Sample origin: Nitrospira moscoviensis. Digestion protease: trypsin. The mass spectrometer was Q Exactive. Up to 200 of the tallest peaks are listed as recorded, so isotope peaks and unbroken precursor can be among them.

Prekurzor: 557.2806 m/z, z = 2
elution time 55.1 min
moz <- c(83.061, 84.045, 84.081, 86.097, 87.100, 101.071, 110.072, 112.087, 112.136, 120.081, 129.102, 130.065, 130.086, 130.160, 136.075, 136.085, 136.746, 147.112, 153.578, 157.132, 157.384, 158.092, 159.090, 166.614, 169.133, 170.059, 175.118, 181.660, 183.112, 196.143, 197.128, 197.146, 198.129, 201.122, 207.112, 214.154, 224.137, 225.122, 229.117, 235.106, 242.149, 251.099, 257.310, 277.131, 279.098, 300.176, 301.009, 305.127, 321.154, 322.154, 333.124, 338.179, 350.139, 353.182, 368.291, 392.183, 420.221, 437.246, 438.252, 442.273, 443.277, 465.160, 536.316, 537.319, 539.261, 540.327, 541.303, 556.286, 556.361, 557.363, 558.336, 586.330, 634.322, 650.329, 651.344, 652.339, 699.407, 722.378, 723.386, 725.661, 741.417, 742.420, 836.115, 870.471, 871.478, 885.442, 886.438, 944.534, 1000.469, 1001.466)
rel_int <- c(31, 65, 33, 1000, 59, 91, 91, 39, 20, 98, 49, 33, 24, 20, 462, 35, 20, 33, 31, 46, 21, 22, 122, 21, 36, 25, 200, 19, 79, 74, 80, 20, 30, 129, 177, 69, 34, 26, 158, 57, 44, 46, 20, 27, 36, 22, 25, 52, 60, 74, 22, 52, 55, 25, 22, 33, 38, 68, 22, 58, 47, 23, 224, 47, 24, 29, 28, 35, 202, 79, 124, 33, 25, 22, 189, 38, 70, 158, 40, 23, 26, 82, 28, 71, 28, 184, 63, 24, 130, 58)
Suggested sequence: IDYADVVYR
Certainty: high, 99%
Elemental formula: C51H76N12O16; Matched intensity: 57%; Backbone bonds with an ion: 8 of 8; Protein's organism: Nitrospira moscoviensis; Neutral mass: 1112.547 Da
Peak labels: immonium L/I (86.097), immonium L/I+i (87.100), immonium R-17 (112.087), immonium Y (136.075), y1-17 (158.092), y1 (175.118), a2 (201.122), int. YA-28 (207.112), b2 (229.117), int. YA (235.106), int. DY (279.098), y2-17 (321.154), y2 (338.179), y6-17^2 (353.182), b3 (392.183), y3-17 (420.221), y3 (437.246), y3+i (438.252), int. DYAD (465.160), y4 (536.316), y4+i (537.319), y5-17 (634.322), y5 (651.344), y6 (722.378), y6+i (723.386), y7 (885.442), y7+i (886.438), y8 (1000.469), y8+i (1001.466)